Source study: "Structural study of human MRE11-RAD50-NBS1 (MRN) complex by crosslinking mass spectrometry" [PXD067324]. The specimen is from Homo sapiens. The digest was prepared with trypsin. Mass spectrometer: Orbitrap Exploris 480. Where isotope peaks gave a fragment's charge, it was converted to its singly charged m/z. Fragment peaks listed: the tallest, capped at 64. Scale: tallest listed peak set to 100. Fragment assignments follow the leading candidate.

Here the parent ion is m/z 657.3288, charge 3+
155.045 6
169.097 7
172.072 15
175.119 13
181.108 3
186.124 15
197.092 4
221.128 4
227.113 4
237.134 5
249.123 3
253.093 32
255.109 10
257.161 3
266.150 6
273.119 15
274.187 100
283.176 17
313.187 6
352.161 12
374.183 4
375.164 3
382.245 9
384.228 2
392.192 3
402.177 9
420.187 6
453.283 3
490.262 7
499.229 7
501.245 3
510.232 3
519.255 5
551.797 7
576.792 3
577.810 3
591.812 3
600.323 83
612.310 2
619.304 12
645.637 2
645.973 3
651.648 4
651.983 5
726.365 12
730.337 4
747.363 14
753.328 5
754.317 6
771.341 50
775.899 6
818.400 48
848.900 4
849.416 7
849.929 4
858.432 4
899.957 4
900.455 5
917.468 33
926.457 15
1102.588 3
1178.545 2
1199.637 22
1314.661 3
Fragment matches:
| m/z | ion |
|---|---|
| 274.187 | y2+ |
| 600.323 | y10++ |
| 771.341 | b7+ |
| 818.400 | y7+ |
| 917.468 | y8+ |
| 253.093 | int(HD) |
| 1199.637 | y10+ |
| 283.176 | int(PK(cam)) |
| 273.119 | b3+ |
| 172.072 | b2+ |
| 747.363 | y6+ |
| 175.119 | y1+ |
| 352.161 | int(VHD) |
| 726.365 | y12++ |
| 619.304 | y5+ |
| 255.109 | b3-H2O+ |
| 382.245 | int(PK(cam)V) |
| 402.177 | b4-H2O+ |
| 551.797 | y9++ |
| 499.229 | int(FVHD) |
| 490.262 | y4+ |
| 420.187 | b4+ |
| 754.317 | b7-NH3+ |
| 155.045 | b2-NH3+ |
| 775.899 | y13++ |
| 651.983 | prec-NH3+++ M+1 |
| 519.255 | b5+ |
| 753.328 | b7-H2O+ |
| 900.455 | y15++ M+1 |
| 237.134 | int(VH) |
| 374.183 | y6++ |
| 221.128 | int(TF-CO) |
| 651.648 | prec-NH3+++ |
| 848.900 | b15++ |
| 899.957 | y15++ |
| 730.337 | y6-NH3+ |
| 1314.661 | y11+ |
| 501.245 | b5-H2O+ |
| 1102.588 | y9+ |
| 392.192 | a4+ |
| 257.161 | y2-NH3+ |
| 591.812 | y10-NH3++ |
| 249.123 | int(TF) |
| 576.792 | b10++ |
| 453.283 | int(PK(cam)VA) |
| 612.310 | b11++ |
Assignment: GNTFVHDPK(cam)VAQETDVR, 0.90
Bond coverage: 14 of 16
Protein match: DNA repair protein RAD50 (RAD50, Q92878)
Protein's organism: Homo sapiens
Residues whose order the peaks leave open: G1-N2, T14-D15